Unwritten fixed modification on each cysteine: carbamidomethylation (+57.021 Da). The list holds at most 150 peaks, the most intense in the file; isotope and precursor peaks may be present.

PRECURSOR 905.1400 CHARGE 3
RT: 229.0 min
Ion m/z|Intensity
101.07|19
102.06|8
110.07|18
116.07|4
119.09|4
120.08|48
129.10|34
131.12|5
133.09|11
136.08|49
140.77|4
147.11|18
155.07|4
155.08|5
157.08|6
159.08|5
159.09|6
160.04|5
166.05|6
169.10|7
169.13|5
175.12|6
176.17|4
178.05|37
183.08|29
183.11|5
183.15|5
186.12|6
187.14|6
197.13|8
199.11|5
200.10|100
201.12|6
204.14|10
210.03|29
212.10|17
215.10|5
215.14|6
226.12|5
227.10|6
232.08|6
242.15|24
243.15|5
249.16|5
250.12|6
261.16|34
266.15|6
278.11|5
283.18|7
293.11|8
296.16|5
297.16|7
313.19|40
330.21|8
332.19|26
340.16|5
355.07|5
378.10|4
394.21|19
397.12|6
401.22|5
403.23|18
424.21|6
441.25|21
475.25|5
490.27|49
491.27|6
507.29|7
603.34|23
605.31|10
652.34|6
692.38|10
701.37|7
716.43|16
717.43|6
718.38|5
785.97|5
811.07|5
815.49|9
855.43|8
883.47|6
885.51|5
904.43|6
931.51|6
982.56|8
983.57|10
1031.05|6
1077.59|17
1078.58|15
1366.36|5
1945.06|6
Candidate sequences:
- AQLQPNPPAQLANYEFDVLISAAGGK picked at isotope +1	0.90
Intensity explained: 68%
Protein: [F-actin]-monooxygenase MICAL1 (MICAL1, Q8TDZ2)
Position in protein: 196-221
Precursor neutral mass: 2712.398 Da (M+1 peak)
Order not fixed by the main ion series: A1-Q2, P5-N6, P7-E15, F16-D17
Peak identities: 147.11 y(1), 204.14 y(2), 261.16 y(3), 332.19 y(4), 403.23 y(5), 490.27 y(6), 603.34 y(7), 716.43 y(8), 815.49 y(9), 1077.59 y(11), 1031.05 y(20)++, 200.10 b(2), 313.19 b(3), 441.25 b(4), 652.34 b(6), 129.10 y(1)-H2O, 186.12 y(2)-H2O, 183.08 b(2)-NH3, 296.16 b(3)-NH3, 424.21 b(4)-NH3, 159.08 internal SA, 169.10 internal PA, 183.11 internal IS-H2O, 201.12 internal IS, 212.10 internal PN, 215.10 internal DV, 226.12 internal QP, 242.15 internal QL, 250.12 internal NY-CO, 266.15 internal PPA, 278.11 internal NY, 293.11 internal YE, 297.16 internal PAQ, 394.21 internal PPAQ, 475.25 internal FDVL, 507.29 internal PPAQL, 605.31 internal PNPPAQ, 101.07 imm. Q, 102.06 imm. E, 120.08 imm. F, 136.08 imm. Y, 243.15 internal QL iso1, 491.27 y(6) iso1, 717.43 y(8) iso1

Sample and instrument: The biological material was derived from Homo sapiens. The sample: material: peripheral blood mononuclear cells; treatment: inflammatory stimulation; extract: cytoplasmic protein fraction; method: Q Exactive, shotgun LC-MS/MS. Proteins were proteolysed with trypsin. Method used for fragmentation: HCD.